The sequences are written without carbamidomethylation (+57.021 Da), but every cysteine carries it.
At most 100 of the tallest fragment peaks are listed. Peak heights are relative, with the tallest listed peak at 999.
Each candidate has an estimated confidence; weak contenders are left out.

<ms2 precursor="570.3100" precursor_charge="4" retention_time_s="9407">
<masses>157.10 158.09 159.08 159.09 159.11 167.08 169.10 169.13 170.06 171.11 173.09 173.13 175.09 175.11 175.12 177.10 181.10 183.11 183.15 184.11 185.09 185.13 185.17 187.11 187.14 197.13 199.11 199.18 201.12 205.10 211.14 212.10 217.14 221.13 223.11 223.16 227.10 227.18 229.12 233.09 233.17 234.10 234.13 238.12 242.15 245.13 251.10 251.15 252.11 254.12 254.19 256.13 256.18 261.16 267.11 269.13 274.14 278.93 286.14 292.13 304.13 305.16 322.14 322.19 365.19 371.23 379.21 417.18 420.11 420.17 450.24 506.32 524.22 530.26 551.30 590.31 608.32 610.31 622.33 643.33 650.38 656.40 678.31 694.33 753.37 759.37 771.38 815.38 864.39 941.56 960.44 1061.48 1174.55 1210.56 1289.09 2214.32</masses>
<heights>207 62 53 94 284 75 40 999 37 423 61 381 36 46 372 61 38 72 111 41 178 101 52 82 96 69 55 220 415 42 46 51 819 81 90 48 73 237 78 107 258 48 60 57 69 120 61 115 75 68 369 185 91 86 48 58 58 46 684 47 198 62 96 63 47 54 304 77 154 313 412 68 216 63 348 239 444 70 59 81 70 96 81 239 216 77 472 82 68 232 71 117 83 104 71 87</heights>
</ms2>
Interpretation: YSALHAKPNGLILQYGTAGFR selected as M+1 (probable, 90%)
Mods: none | Elemental formula: C105H161N29O28 | Calculated mass: 2276.2066 Da | Matched intensity: 25% | Precursor neutral mass: 2277.211 Da (M+1 peak) | Residues the ladder does not order: Y1-S2, L4-A6, K7-Q14
Marked peaks: {"y1": 175.12, "y2": 322.19, "y3": 379.21, "y4": 450.24, "y5": 551.30, "y6": 608.32, "y7": 771.38, "b2": 251.10, "b3": 322.14, "b6": 643.33, "y1-NH3": 158.09, "y2-NH3": 305.16, "y6-H2O": 590.31, "y7-H2O": 753.37, "b2-H2O": 233.09, "b3-H2O": 304.13, "a2": 223.11}

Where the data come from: The sample under study is from Homo sapiens. The sample: material: eutopic endometrial stromal cells; clinical group: control (no endometriosis); method: SILAC spike-in standard, Q Exactive LC-MS/MS. Proteins were digested with trypsin. Fragmented using HCD.